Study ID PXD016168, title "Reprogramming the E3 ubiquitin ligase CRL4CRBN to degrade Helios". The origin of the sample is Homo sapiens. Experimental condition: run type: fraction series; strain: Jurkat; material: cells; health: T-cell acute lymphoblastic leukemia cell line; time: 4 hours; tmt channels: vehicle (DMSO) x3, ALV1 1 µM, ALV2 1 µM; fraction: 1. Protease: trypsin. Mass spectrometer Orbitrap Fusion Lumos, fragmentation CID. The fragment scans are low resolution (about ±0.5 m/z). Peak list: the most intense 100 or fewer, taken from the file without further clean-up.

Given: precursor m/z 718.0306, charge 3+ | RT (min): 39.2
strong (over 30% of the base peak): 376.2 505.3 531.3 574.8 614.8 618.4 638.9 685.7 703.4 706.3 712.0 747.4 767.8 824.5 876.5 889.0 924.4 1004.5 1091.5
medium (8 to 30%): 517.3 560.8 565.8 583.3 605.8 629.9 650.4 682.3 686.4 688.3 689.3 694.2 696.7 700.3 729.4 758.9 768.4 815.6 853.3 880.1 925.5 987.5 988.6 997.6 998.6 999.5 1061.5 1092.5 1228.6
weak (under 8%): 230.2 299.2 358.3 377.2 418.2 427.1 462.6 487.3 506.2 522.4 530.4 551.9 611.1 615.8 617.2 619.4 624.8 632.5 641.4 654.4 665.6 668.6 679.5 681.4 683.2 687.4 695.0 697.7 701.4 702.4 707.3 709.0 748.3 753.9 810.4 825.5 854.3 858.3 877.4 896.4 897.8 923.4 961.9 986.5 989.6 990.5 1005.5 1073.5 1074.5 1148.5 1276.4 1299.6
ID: [+229.1629]-GASC[+57.0215]TFAHSQEELEK[+229.1629] (99%)
Modified residues: a TMT 6/10/11-plex tag on the N-terminus, carbamidomethylation on C4 and a TMT 6/10/11-plex tag on K15
Formula: C86[13C]8H148N22[15N]2O31S
Calculated mass: 2151.0672 Da
Mass error: +1.3 ppm
Matched intensity: 76%
Bond coverage: 11 of 14
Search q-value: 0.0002
Protein match: Roquin-1 (RC3H1, Q5TC82)
Position in protein: 431-445
Measured neutral mass: 2151.070 Da
Annotated peaks: 376.2 [y1+] | 505.3 [y2+] | 618.4 [y3+] | 747.4 [y4+] | 876.5 [y5+] | 1004.5 [y6+] | 1091.5 [y7+] | 1228.6 [y8+] | 614.8 [y8++] | 1299.6 [y9+] | 650.4 [y9++] | 897.8 [y13++] | 706.3 [b5+] | 853.3 [b6+] | 924.4 [b7+] | 1061.5 [b8+] | 531.3 [b8++] | 1148.5 [b9+] | 574.8 [b9++] | 638.9 [b10++] | 703.4 [b11++] | 767.8 [b12++] | 824.5 [b13++] | 889.0 [b14++] | 487.3 [y2-H2O+] | 729.4 [y4-H2O+] | 986.5 [y6-H2O+] | 987.5 [y6-NH3+] | 605.8 [y8-H2O++] | 688.3 [b5-H2O+] | 689.3 [b5-NH3+] | 565.8 [b9-H2O++] | 629.9 [b10-H2O++] | 694.2 [b11-H2O++] | 758.9 [b12-H2O++] | 880.1 [b14-H2O++] | 712.0 [precursor-H2O+++] | 377.2 [y1+ M+1] | 506.2 [y2+ M+1] | 619.4 [y3+ M+1] | 707.3 [b5+ M+1] | 748.3 [y4+ M+1] | 877.4 [y5+ M+1] | 925.5 [b7+ M+1] | 988.6 [y6-NH3+ M+1] | 1005.5 [y6+ M+1] | 1092.5 [y7+ M+1]